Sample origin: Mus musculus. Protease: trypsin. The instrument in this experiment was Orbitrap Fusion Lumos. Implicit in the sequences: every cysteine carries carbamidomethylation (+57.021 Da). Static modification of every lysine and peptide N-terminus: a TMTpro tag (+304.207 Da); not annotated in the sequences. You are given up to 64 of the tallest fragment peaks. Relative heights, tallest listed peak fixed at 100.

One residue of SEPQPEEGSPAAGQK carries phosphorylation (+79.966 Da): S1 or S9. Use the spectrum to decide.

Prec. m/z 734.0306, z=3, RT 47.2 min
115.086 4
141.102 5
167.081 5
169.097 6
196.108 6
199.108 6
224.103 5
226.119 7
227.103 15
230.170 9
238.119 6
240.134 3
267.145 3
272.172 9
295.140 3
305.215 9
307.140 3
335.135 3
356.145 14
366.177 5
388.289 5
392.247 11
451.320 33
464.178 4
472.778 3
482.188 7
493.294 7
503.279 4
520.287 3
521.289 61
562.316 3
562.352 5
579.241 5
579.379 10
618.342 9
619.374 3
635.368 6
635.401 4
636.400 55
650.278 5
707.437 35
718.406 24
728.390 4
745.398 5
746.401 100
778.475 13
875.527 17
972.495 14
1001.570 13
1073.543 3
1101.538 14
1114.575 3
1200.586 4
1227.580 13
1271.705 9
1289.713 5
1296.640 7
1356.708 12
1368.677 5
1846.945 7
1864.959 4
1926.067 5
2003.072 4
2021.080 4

Site assignment: S9 (SEPQPEEGS(+79.97)PAAGQK). Supporting ion data: b2 at 521.289, b4 at 746.401 and b7 at 1101.538. Fit: S9, not S1.

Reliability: firm
Identified fragments: 451.320 is y1 | 579.379 is y2 | 636.400 is y3 | 707.437 is y4 | 778.475 is y5 | 875.527 is y6 | 392.247 is b1 | 521.289 is b2 | 618.342 is b3 | 746.401 is b4 | 972.495 is b6 | 1101.538 is b7 | 562.352 is y2-NH3 | 619.374 is y3-NH3 | 472.778 is y7-H3PO4²⁺ | 1001.570 is y8-H3PO4 | 1356.708 is y11-H3PO4 | 503.279 is b2-H2O | 728.390 is b4-H2O | 1227.580 is b9-H3PO4 | 493.294 is a2 | 718.406 is a4 | 1073.543 is a7 | 141.102 is int PA-CO | 169.097 is int PA | 199.108 is int EP-CO | 226.119 is int PQ | 227.103 is int EP | 240.134 is int PAA | 356.145 is int PEE | 305.215 is tag ion